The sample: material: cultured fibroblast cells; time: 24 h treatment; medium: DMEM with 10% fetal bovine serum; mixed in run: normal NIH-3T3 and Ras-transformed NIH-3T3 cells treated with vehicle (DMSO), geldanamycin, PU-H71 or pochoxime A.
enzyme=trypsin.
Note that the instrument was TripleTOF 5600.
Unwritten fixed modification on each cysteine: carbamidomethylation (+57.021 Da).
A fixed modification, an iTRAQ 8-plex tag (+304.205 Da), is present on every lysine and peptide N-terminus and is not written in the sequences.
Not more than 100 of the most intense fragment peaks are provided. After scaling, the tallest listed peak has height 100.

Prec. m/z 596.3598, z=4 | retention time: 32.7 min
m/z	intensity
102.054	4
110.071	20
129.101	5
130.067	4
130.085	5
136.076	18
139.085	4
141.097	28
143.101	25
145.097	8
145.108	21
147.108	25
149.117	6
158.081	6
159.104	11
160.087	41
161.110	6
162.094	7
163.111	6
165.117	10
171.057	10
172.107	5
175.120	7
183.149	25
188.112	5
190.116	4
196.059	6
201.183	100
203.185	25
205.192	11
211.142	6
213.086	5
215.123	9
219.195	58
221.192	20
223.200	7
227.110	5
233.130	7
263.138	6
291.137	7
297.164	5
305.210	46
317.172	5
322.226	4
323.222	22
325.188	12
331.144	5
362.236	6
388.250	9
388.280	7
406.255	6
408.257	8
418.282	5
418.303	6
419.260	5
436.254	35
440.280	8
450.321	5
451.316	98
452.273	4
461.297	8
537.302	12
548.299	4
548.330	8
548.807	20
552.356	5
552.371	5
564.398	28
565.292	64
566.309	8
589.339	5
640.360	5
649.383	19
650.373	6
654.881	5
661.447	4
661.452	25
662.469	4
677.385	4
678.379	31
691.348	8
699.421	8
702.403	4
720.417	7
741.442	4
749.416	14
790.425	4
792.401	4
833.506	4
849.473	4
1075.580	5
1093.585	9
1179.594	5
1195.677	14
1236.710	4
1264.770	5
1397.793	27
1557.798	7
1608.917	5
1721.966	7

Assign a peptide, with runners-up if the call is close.
1. MEIATKDPLNPIK - 99%

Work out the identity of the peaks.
{"102.054": "immonium E", "305.210": "tag ion", "325.188": "internal PLN", "388.250": "y4 2+", "408.257": "a1", "436.254": "b1", "451.316": "y1", "537.302": "a2", "564.398": "y2", "565.292": "b2", "649.383": "internal TKD", "650.373": "a3", "661.452": "y3", "678.379": "b3", "720.417": "internal ATKD", "749.416": "b4", "1264.770": "b6-H2O", "1397.793": "b7", "1721.966": "b10"}

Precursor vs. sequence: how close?
With a calculated m/z of 596.3603, the error comes to -0.8 ppm.